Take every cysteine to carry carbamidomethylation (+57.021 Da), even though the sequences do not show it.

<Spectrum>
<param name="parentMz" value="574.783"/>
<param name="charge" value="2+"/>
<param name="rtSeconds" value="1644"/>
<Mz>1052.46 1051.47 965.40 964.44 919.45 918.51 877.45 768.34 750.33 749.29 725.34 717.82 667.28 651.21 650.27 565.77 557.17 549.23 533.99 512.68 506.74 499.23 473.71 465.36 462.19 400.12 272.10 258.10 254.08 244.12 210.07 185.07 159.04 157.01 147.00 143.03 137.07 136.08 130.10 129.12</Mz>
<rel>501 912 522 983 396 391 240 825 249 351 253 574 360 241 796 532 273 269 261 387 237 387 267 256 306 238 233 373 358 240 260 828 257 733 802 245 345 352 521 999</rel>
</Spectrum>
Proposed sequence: PSSQVTSWEK (near certain, 99%)
Modifications: none | Elemental formula: C50H77N13O18 | Theoretical neutral mass: 1147.5510 Da | Share of listed intensity explained: 63% | From protein: Multiple RNA-binding domain-containing protein 1 (MRD1, Q06106) | Neutral mass: 1147.551 Da
Identified fragments:
129.12,y1-H2O
964.44,y8
1051.47,y9
185.07,b2
147.00,y1
650.27,y5
157.01,a2
565.77,precursor-H2O^2
965.40,y8+i
1052.46,y9+i
499.23,b5
254.08,b3-H2O
749.29,y6
462.19,y3
549.23,y4
473.71,y8-H2O^2
159.04,W immonium
651.21,y5+i
244.12,a3
877.45,y7
400.12,b4
272.10,b3

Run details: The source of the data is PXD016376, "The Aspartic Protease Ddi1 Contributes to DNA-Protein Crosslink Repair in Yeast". Sample organism: Saccharomyces cerevisiae. The sample: material: chromatin fraction. The proteins had been digested by trypsin. The instrument was Orbitrap Fusion, and the fragmentation method was HCD. Fragment tolerance: 0.5 m/z.